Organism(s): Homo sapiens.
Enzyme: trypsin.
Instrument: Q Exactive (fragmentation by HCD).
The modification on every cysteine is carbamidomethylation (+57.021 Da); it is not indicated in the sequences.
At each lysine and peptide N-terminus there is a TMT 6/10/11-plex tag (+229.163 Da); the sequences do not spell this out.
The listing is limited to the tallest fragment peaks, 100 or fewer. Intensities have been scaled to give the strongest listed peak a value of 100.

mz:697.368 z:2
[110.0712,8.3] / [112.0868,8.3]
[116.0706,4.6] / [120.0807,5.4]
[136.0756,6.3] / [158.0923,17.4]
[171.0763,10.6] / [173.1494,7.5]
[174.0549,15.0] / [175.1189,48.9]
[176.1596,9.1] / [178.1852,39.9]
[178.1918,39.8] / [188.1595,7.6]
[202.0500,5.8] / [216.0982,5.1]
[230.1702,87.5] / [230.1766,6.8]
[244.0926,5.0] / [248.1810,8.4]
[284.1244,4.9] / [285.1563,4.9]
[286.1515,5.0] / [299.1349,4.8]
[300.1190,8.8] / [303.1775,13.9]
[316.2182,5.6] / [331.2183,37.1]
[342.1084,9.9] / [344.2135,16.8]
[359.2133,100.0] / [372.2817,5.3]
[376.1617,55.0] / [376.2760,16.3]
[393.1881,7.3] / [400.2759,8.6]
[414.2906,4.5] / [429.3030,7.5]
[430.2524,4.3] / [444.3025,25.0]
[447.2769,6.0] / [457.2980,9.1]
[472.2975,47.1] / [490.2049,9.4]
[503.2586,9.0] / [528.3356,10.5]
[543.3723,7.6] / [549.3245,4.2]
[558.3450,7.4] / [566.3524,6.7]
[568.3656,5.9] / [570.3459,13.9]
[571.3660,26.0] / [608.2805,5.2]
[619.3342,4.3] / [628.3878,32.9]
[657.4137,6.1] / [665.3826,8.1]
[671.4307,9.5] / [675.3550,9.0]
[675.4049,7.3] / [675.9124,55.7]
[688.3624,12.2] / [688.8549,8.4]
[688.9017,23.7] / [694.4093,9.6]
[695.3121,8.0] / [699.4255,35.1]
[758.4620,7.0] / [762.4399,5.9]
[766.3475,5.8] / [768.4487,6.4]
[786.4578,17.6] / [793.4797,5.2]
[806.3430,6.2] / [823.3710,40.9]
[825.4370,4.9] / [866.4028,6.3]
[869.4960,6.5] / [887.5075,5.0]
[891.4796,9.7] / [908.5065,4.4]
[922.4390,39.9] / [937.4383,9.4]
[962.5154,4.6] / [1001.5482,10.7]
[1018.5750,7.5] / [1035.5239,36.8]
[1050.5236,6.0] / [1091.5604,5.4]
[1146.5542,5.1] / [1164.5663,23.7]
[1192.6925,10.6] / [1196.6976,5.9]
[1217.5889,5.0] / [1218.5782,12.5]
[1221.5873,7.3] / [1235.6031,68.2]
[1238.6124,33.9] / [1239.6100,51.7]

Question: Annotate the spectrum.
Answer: 175.1189 = y_1 +R; 393.1881 = y_2 +W[Dioxidation]; 608.2805 = y_4 +TN; 695.3121 = y_5 +S; 766.3475 = y_6 +A; 823.3710 = y_7 +G; 922.4390 = y_8 +V; 1035.5239 = y_9 +I; 359.2133 = b_1 +E; 472.2975 = b_2 +I; 571.3660 = b_3 +V; 628.3878 = b_4 +G; 699.4255 = b_5 +A; 786.4578 = b_6 +S; 887.5075 = b_7 +T; 1001.5482 = b_8 +N; 158.0923 = y_1-NH3; 376.1617 = y_2-NH3; 490.2049 = y_3-NH3; 806.3430 = y_7-NH3; 768.4487 = b_6-H2O; 869.4960 = b_7-H2O; 331.2183 = a_1; 444.3025 = a_2; 543.3723 = a_3; 671.4307 = a_5; 758.4620 = a_6; 688.3624 = p-H2O^2+; 688.8549 = p-NH3^2+; 216.0982 = internal-TN; 112.0868 = imm. R-NH3; 230.1702 = cleaved tag

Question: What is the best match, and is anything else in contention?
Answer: EIVGASTNW[Dioxidation]R - 0.90

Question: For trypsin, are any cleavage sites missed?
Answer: None.

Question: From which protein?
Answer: Acyl-coenzyme A thioesterase 9, mitochondrial (ACOT9, Q9Y305), residues 46 to 55.